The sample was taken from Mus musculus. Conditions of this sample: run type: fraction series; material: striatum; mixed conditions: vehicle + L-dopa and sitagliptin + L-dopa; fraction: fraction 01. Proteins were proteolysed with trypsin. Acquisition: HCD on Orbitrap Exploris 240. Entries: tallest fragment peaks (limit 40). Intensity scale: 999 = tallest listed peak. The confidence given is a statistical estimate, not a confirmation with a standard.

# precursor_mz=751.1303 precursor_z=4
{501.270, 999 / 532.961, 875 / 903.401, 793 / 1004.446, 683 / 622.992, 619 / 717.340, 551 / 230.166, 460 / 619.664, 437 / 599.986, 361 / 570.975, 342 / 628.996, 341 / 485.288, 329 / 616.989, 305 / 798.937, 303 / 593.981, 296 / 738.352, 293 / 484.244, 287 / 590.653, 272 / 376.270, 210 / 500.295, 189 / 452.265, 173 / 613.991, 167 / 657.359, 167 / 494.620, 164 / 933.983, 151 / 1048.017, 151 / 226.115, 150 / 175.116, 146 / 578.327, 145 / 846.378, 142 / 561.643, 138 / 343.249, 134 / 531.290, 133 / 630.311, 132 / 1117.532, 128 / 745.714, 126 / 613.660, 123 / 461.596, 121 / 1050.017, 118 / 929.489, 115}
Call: [TMT6plex]-IISAH[Carbamidomethyl]GC[Carbamidomethyl]K[TMT6plex]VDNSSLTGESEPQTR
Estimated confidence: likely, 65%
Labelled peaks: 175.12 (y1), 501.27 (y4), 630.31 (y5), 717.34 (y6), 846.38 (y7), 903.40 (y8), 1004.45 (y9), 1117.53 (y10), 343.25 (b1), 461.60 (b8 3+), 494.62 (b9 3+), 798.94 (b10 2+), 532.96 (b10 3+), 570.98 (b11 3+), 599.99 (b12 3+), 629.00 (b13 3+), 484.24 (y4-NH3), 933.98 (b13-H2O 2+), 226.12 (int(PQ)), 230.17 (whole tag)